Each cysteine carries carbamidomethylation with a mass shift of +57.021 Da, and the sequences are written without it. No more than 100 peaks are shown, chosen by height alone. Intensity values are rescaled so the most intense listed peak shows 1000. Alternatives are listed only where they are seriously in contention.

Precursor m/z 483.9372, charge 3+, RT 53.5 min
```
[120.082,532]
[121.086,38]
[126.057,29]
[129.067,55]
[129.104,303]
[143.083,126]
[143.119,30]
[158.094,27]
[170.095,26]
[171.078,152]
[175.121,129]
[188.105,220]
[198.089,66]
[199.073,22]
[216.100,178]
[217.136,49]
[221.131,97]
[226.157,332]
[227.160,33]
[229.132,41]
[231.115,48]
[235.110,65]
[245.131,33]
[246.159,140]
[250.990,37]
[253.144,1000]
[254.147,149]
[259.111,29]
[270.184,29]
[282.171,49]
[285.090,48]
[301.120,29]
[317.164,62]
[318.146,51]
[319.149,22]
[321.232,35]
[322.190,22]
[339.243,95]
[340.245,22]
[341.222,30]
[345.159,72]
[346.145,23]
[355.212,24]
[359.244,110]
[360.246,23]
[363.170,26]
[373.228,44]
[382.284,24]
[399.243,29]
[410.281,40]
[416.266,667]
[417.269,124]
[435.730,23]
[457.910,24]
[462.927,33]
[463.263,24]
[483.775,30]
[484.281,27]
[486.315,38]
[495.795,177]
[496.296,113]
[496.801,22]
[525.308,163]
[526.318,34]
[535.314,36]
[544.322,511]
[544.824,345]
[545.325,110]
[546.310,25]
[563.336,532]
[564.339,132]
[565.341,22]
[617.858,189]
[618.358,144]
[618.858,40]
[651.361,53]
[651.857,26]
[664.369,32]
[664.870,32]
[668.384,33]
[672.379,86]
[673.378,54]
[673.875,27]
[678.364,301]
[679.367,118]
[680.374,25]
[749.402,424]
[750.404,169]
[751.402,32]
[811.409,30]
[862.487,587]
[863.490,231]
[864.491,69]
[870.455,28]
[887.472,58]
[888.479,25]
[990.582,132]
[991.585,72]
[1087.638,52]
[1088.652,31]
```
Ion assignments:
  175.121 y1 +R
  246.159 y2 +A
  359.244 y3 +L
  416.266 y4 +G
  563.336 y5 +F
  282.171 y5++
  678.364 y6 +D
  749.402 y7 +A
  862.487 y8 +I
  990.582 y9 +K
  495.795 y9++
  887.472 b8
  158.094 y1-NH3
  229.132 y2-NH3
  399.243 y4-NH3
  546.310 y5-NH3
  870.455 b8-NH3
  435.730 b8-NH3++
  120.082 Imm-F
  121.086 Imm-F iso1
  360.246 y3 iso1
  417.269 y4 iso1
  496.296 y9++ iso1
  496.801 y9++ iso2
  564.339 y5 iso1
  565.341 y5 iso2
  679.367 y6 iso1
  680.374 y6 iso2
  750.404 y7 iso1
  751.402 y7 iso2
  863.490 y8 iso1
  864.491 y8 iso2
  888.479 b8 iso1
  991.585 y9 iso1
Rank 1: SLVCKIADFGLAR
Probability: 99%
Mods: only the fixed ones
Monoisotopic mass: 1448.7810 Da
Matched intensity: 47%
Organism: Homo sapiens
Neutral mass: 1448.790 Da
Order not shown by the fragments: S1-C4

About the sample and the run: The analysed material came from Homo sapiens. The method of fragmentation was HCD.